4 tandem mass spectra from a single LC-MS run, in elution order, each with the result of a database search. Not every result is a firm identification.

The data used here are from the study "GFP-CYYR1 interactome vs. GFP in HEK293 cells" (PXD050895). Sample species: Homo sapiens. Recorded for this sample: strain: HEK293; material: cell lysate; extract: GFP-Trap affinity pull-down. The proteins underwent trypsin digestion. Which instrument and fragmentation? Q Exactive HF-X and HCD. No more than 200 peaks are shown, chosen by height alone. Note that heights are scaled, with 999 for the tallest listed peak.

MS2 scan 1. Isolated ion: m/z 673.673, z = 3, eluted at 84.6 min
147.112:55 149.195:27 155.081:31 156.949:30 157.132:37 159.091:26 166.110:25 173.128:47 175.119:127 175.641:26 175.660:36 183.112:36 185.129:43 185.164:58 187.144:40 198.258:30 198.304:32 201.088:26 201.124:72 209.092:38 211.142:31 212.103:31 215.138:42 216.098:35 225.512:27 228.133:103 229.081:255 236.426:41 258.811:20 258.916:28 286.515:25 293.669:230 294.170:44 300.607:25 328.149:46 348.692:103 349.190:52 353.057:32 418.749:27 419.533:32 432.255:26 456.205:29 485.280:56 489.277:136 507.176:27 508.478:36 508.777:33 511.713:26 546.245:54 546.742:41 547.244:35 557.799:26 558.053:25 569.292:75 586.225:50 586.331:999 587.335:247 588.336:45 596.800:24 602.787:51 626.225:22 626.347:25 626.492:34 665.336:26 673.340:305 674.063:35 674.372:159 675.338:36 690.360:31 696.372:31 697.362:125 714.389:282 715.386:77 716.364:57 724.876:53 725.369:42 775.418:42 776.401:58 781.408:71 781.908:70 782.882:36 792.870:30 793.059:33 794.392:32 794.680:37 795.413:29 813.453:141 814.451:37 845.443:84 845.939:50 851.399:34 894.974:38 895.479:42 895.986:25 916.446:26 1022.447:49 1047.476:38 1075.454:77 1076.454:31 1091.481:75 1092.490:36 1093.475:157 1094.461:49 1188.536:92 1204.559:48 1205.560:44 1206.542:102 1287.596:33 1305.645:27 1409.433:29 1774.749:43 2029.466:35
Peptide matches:
#1 TEFDVAVDELSLNPGKQ[Deamidated]R | 55%
Observed mass: 2017.997 Da
Labelled peaks: 175.12 [y1]; 432.26 [y3]; 489.28 [y4]; 586.33 [y5]; 293.67 [y5(2+)]; 813.45 [y7]; 714.39 [y13(2+)]; 894.97 [y16(2+)]; 1206.54 [b11]; 1188.54 [b11-18]; 294.17 [y5(2+) iso1]; 587.34 [y5 iso1]; 588.34 [y5 iso2]; 814.45 [y7 iso1]; 895.48 [y16(2+) iso1]; 895.99 [y16(2+) iso2]

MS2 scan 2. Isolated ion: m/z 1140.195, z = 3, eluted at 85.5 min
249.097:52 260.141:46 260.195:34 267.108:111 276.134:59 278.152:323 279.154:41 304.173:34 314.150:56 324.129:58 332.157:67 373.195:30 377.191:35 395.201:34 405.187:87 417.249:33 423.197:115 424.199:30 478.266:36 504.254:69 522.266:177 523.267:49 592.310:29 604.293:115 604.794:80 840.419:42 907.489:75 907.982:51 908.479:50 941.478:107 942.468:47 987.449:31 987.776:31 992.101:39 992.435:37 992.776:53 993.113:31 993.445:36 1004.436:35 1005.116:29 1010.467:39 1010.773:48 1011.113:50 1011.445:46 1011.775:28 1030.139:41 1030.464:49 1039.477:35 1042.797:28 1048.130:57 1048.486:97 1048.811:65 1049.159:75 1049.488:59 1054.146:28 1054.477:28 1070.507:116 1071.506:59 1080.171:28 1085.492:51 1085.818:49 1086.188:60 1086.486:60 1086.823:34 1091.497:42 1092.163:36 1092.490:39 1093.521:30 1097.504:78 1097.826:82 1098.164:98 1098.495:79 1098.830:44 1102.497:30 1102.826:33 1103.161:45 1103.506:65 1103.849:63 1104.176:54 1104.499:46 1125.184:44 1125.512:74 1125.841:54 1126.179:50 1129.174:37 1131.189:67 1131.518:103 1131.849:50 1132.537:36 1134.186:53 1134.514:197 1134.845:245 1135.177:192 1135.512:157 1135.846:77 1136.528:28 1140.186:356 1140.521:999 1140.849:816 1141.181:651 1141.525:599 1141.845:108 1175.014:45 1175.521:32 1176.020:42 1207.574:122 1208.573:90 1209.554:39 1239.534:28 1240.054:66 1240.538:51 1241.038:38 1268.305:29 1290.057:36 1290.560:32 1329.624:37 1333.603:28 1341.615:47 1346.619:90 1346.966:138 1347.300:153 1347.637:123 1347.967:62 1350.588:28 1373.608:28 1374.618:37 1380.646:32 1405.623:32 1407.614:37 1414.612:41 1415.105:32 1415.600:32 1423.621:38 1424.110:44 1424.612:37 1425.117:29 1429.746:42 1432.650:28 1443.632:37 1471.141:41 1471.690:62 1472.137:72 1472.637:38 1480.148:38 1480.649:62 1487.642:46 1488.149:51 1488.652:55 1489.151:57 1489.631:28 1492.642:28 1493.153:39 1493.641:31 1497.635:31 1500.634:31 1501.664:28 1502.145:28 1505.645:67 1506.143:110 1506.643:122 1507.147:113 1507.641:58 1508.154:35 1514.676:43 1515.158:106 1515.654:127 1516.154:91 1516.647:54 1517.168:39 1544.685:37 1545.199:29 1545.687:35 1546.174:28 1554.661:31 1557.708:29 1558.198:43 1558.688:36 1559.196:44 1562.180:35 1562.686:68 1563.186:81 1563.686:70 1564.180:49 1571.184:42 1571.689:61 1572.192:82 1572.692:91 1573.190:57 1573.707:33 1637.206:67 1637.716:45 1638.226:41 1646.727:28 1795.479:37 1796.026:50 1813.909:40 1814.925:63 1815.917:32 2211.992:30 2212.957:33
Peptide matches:
#1 FRCPEALFQPSFLGM[Oxidation]ES[Dehydrated]CGIHETTFNSIMK | 10%
#2 FRCPEALFQPS[Dehydrated]FLGM[Oxidation]ESCGIHETTFNSIMK | 10%
#3 FRCPEALFQPSFLGM[Oxidation]E[Dehydrated]SCGIHETTFNSIMK | 10%
#4 FRCPE[Dehydrated]ALFQPSFLGM[Oxidation]ESCGIHETTFNSIMK | 5%
The site of the modification is ambiguous.
Observed mass: 3417.563 Da
Labelled peaks (top candidate): 278.15 [y2]; 478.27 [y4]; 592.31 [y5]; 840.42 [y7]; 941.48 [y8]; 1070.51 [y9]; 1207.57 [y10]; 604.29 [y10(2+)]; 304.17 [b2]; 2211.99 [b20]; 1175.01 [b21(2+)]; 1239.53 [b22(2+)]; 1290.06 [b23(2+)]; 1471.14 [b26(2+)]; 1514.68 [b27(2+)]; 1571.18 [b28(2+)]; 260.14 [y2-18]; 2212.96 [y20-17]; 1097.50 [b20-18(2+)]; 1405.62 [b25-17(2+)]; 1505.65 [b27-18(2+)]; 1562.18 [b28-18(2+)]; 1134.19 [precursor-18(3+)]; 1134.51 [precursor-17(3+)]; 1140.19 [precursor(3+)]; 314.15 [internal PSF-18]; 332.16 [internal PSF]; 279.15 [y2 iso1]; 604.79 [y10(2+) iso1]; 1071.51 [y9 iso1]; 1134.85 [precursor-17(3+) iso1]; 1135.18 [precursor-17(3+) iso2]; 1135.51 [precursor-17(3+) iso3]; 1140.52 [precursor(3+) iso1]; 1140.85 [precursor(3+) iso2]; 1141.18 [precursor(3+) iso3]; 1175.52 [b21(2+) iso1]; 1176.02 [b21(2+) iso2]; 1208.57 [y10 iso1]; 1290.56 [b23(2+) iso1]; 1506.14 [b27-18(2+) iso1]; 1506.64 [b27-18(2+) iso2]; 1507.15 [b27-18(2+) iso3]; 1562.69 [b28-18(2+) iso1]; 1563.19 [b28-18(2+) iso2]; 1563.69 [b28-18(2+) iso3]; 1571.69 [b28(2+) iso1]; 1572.19 [b28(2+) iso2]; 1572.69 [b28(2+) iso3]

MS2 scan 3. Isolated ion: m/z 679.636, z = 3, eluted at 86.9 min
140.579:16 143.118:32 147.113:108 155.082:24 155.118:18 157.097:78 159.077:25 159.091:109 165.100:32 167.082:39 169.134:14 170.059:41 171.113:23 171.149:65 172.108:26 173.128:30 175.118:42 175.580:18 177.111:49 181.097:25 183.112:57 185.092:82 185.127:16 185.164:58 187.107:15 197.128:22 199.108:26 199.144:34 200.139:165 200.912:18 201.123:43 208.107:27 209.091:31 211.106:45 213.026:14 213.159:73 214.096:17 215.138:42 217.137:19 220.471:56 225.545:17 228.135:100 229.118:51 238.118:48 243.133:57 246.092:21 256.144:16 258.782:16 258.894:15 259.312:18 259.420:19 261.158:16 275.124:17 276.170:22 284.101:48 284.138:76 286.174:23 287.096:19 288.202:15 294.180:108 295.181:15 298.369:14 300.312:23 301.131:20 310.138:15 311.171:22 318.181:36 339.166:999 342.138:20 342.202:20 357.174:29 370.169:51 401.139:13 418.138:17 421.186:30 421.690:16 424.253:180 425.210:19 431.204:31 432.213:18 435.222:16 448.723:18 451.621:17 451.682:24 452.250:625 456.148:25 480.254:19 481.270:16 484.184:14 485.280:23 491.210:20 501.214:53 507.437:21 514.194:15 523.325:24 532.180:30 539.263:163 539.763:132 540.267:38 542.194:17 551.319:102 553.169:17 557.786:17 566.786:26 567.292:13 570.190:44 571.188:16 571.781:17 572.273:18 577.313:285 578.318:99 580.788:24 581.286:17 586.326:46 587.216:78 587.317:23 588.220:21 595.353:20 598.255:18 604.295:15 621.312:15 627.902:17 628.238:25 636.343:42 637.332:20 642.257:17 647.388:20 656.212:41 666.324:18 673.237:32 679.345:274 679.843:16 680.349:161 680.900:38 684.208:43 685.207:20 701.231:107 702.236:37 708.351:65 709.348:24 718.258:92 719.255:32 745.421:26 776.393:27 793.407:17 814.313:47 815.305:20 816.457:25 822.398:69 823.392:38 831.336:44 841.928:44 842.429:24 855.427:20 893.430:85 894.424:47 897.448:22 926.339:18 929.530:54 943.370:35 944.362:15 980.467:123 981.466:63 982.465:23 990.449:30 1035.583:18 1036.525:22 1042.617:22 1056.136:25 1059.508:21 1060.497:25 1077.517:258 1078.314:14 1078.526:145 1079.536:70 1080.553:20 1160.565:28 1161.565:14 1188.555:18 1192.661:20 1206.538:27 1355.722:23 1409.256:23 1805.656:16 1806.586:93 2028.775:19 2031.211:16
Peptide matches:
#1 WNGDNMLEPSANMPWFK | 99%
Chemical formula: C92H129N23O26S2
Share of listed intensity explained: 32%
Observed mass: 2035.886 Da
Labelled peaks: 147.11 [y1]; 294.18 [y2]; 480.25 [y3]; 577.31 [y4]; 708.35 [y5]; 822.40 [y6]; 893.43 [y7]; 980.47 [y8]; 1077.52 [y9]; 539.26 [y9(2+)]; 301.13 [b2]; 587.22 [b5]; 718.26 [b6]; 831.34 [b7]; 276.17 [y2-18]; 1059.51 [y9-18]; 1060.50 [y9-17]; 1188.56 [y10-18]; 284.10 [b2-17]; 456.15 [b4-17]; 570.19 [b5-17]; 701.23 [b6-17]; 814.31 [b7-17]; 943.37 [b8-17]; 287.10 [internal NGD]; 370.17 [internal PSAN]; 401.14 [internal NGDN]; 418.14 [internal GDNM]; 431.20 [internal PWF]; 501.21 [internal PSANM]; 159.09 [imm. W]; 295.18 [y2 iso1]; 539.76 [y9(2+) iso1]; 540.27 [y9(2+) iso2]; 571.19 [b5-17 iso1]; 578.32 [y4 iso1]; 588.22 [b5 iso1]; 702.24 [b6-17 iso1]; 709.35 [y5 iso1]; 719.26 [b6 iso1]; 981.47 [y8 iso1]; 982.47 [y8 iso2]; 1078.53 [y9 iso1]; 1079.54 [y9 iso2]

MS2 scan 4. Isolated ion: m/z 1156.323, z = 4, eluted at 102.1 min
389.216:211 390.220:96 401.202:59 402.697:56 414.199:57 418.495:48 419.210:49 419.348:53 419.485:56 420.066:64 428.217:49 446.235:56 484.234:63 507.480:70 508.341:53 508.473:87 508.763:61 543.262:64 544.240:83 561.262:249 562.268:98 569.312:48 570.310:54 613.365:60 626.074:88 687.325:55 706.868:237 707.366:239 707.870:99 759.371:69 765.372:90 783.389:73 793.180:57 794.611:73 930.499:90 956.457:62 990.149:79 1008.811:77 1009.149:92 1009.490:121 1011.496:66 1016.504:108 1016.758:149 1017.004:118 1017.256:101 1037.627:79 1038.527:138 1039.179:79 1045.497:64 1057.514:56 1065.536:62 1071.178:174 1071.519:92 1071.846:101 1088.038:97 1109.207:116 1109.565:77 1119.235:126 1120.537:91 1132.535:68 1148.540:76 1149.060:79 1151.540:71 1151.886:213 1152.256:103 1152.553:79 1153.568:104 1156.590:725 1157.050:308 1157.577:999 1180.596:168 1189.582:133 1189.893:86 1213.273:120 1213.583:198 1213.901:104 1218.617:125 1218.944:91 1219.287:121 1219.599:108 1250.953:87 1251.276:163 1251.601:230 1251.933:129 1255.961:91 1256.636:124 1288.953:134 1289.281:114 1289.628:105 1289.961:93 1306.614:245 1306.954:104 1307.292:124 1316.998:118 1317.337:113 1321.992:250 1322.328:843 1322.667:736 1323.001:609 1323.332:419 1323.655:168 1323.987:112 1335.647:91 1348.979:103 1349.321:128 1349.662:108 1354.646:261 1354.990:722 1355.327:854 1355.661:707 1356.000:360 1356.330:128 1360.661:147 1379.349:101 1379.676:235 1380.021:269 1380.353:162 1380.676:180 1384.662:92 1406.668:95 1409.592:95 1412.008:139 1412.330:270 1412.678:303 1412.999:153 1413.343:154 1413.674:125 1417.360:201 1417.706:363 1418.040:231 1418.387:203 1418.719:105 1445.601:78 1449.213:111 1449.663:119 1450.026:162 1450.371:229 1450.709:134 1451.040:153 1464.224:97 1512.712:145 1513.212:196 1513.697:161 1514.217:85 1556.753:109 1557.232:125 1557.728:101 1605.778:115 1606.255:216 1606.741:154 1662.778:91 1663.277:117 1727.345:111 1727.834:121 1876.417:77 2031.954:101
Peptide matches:
#1 FQLGDPTLNALEIWGAEYQESNALLLRS[Phospho]PNRDFLTHVSAR | 50%
#2 FQLGDPTLNALEIWGAEY[Phospho]QESNALLLRSPNRDFLTHVSAR | 20%
#3 FQLGDPTLNALEIWGAEYQES[Phospho]NALLLRSPNRDFLTHVSAR | 15%
The site of the modification is ambiguous.
Observed mass: 4621.263 Da
Labelled peaks (top candidate): 569.31 [y5]; 930.50 [y8]; 706.87 [y12(2+)]; 1512.71 [y26(2+)]; 1008.81 [y26(3+)]; 1151.54 [y29(3+)]; 1250.95 [y32(3+)]; 1322.33 [y34(3+)]; 1354.65 [y35(3+)]; 1412.01 [y37(3+)]; 389.22 [b3]; 446.24 [b4]; 561.26 [b5]; 759.37 [b7]; 1057.51 [b10]; 1605.78 [b28(2+)]; 543.26 [b5-18]; 544.24 [b5-17]; 1153.57 [b11-17]; 1556.75 [b28-98(2+)]; 390.22 [b3 iso1]; 562.27 [b5 iso1]; 707.37 [y12(2+) iso1]; 707.87 [y12(2+) iso2]; 1009.15 [y26(3+) iso1]; 1009.49 [y26(3+) iso2]; 1322.67 [y34(3+) iso1]; 1323.00 [y34(3+) iso2]; 1323.33 [y34(3+) iso3]; 1354.99 [y35(3+) iso1]; 1355.33 [y35(3+) iso2]; 1355.66 [y35(3+) iso3]; 1412.33 [y37(3+) iso1]; 1513.21 [y26(2+) iso1]